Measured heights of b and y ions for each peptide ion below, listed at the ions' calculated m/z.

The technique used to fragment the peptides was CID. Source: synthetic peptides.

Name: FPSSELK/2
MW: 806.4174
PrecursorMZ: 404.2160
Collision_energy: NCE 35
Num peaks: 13
147.113 4 y1
245.128 24 b2
260.197 41 y2
282.155 1 y5++
330.682 100 y6++
332.160 3 b3
389.239 1 y3
419.193 1 b4
476.271 5 y4
548.235 34 b5
563.304 77 y5
660.356 52 y6
661.319 12 b6

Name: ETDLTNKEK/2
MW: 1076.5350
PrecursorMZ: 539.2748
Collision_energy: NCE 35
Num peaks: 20
231.098 14 b2
259.650 3 y4++
276.155 26 y2
310.174 15 y5++
346.124 14 b3
366.716 60 y6++
401.701 8 b7++
404.250 24 y3
459.209 33 b4
466.222 32 b8++
474.753 100 y8++
518.293 94 y4
560.256 6 b5
619.341 80 y5
674.299 9 b6
732.425 50 y6
802.394 35 b7
847.452 49 y7
931.437 62 b8
948.500 10 y8

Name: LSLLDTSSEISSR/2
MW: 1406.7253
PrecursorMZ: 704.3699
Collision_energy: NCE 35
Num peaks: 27
201.123 1 b2
262.151 7 y2
314.207 16 b3
349.183 26 y3
383.190 2 y7++
427.292 23 b4
433.714 1 y8++
462.267 19 y4
542.318 17 b5
547.770 5 y10++
591.310 13 y5
604.312 32 y11++
643.366 11 b6
647.828 4 y12++
678.342 33 y6
730.398 19 b7
765.374 35 y7
817.430 3 b8
866.421 45 y8
946.473 10 b9
981.448 100 y9
1059.557 14 b10
1094.532 36 y10
1146.589 8 b11
1207.616 7 y11
1233.621 2 b12
1294.649 2 y12

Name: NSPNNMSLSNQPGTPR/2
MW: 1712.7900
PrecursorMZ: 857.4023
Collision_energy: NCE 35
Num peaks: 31
272.172 10 y2
299.135 1 b3
373.219 3 y3
413.178 1 b4
430.241 2 y4
485.259 1 y9++
527.221 73 b5
527.294 73 y5
594.296 1 y11++
651.317 1 y12++
655.352 9 y6
658.261 7 b6
708.338 2 y13++
745.293 2 b7
756.865 100 y14++
769.395 10 y7
800.381 9 y15++
856.427 1 y8
945.409 1 b9
969.511 11 y9
1056.543 25 y10
1059.452 3 b10
1187.511 31 b11
1187.584 31 y11
1284.564 1 b12
1301.627 3 y12
1341.585 1 b13
1415.670 1 y13
1442.633 11 b14
1512.722 1 y14
1539.686 1 b15

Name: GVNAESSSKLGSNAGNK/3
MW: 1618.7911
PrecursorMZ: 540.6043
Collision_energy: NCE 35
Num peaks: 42
157.097 2 b2
195.111 1 y4++
252.132 1 y5++
261.156 1 y2
271.140 5 b3
295.648 2 y6++
318.177 4 y3
324.159 5 y7++
342.177 8 b4
380.701 5 y8++
389.214 3 y4
430.709 34 b9++
444.749 4 y9++
471.220 12 b5
487.251 29 b10++
503.257 5 y5
515.762 16 b11++
531.781 16 y11++
558.252 3 b6
559.278 5 b12++
575.297 35 y12++
590.289 12 y6
616.299 4 b13++
639.818 29 y13++
645.284 2 b7
647.311 39 y7
651.818 5 b14++
675.336 21 y14++
680.329 2 b15++
732.316 100 b8
732.358 100 y15++
737.350 6 b16++
760.395 13 y8
860.411 14 b9
888.490 1 y9
973.495 2 b10
975.522 1 y10
1030.516 1 b11
1062.554 1 y11
1117.548 1 b12
1231.591 1 b13
1278.628 1 y13

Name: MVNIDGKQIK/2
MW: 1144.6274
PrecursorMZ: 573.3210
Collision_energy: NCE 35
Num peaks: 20
231.116 14 b2
260.197 4 y2
344.703 2 y6++
345.159 35 b3
379.697 1 b7++
388.255 6 y3
401.245 2 y7++
443.726 5 b8++
458.243 100 b4
458.267 100 y8++
507.801 33 y9++
516.350 4 y4
630.292 2 b6
688.399 77 y6
758.387 5 b7
801.483 29 y7
886.445 10 b8
915.526 68 y8
999.529 21 b9
1014.594 6 y9

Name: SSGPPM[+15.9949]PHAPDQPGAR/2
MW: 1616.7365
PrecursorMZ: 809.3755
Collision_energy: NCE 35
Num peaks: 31
246.156 1 y2
303.178 2 y3
329.146 1 b4
400.230 20 y4
404.176 2 b8++
406.206 1 y8++
439.695 1 b9++
523.262 1 y10++
528.289 100 y5
573.234 11 b6
643.316 3 y6
645.306 5 y12++
658.290 2 b13++
670.286 1 b7
686.801 1 b14++
693.833 47 y13++
722.320 44 b15++
722.344 44 y14++
740.369 76 y7
811.406 1 y8
878.383 38 b9
948.465 6 y9
975.435 1 b10
1045.517 81 y10
1090.462 87 b11
1192.553 5 y11
1218.521 17 b12
1289.606 8 y12
1372.595 1 b14
1443.632 7 b15
1443.680 7 y14